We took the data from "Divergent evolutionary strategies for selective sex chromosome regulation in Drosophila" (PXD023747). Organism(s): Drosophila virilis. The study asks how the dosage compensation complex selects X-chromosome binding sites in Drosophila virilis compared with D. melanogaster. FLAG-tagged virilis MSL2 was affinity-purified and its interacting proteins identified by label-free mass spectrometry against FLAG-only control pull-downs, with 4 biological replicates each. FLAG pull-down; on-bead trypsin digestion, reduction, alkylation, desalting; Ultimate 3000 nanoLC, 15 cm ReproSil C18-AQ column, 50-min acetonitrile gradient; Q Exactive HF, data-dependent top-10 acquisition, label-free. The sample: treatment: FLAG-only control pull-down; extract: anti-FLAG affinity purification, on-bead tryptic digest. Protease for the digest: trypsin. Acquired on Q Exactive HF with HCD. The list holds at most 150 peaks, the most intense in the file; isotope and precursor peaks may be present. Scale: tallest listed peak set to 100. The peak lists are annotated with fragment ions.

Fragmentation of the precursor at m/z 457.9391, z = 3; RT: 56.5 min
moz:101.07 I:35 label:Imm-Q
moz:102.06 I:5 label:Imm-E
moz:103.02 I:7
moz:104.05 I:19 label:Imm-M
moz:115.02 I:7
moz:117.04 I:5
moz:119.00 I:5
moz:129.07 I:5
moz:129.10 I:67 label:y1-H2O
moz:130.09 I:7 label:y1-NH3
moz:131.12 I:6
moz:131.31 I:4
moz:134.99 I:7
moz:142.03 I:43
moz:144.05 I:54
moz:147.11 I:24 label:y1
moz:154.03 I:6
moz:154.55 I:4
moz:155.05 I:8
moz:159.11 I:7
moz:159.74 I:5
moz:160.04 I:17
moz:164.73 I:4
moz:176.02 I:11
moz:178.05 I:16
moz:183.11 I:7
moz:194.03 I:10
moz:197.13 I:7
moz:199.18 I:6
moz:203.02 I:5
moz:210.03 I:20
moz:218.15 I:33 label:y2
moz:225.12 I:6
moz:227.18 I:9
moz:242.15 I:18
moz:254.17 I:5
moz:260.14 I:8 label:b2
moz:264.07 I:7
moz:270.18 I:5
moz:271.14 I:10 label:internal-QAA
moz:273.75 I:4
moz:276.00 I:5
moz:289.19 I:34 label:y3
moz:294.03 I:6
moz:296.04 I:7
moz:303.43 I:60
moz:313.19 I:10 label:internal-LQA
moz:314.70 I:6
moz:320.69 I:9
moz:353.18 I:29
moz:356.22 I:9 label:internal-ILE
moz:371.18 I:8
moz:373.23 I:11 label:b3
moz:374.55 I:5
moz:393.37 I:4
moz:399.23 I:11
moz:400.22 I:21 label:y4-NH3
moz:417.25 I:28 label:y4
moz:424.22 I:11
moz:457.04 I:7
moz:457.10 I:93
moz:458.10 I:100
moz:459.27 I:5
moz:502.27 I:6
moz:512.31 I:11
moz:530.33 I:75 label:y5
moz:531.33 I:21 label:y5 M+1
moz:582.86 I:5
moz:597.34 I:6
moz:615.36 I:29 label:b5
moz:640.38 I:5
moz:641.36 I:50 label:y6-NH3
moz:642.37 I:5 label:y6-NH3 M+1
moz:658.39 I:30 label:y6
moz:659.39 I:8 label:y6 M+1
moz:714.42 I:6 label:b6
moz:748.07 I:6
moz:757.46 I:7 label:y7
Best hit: MKILEVQLQAAK
ID confidence: 99%
Monoisotopic mass: 1370.7956 Da | Precursor error: -0.1 ppm | Bond coverage: 9 of 11 | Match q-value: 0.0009 | From protein: Regulatory protein zeste (Dvir\GJ22350, A0A0Q9WDM7) | Location: 454-465 | Organism: Drosophila virilis | Order not shown by the fragments: M1-K2, L4-E5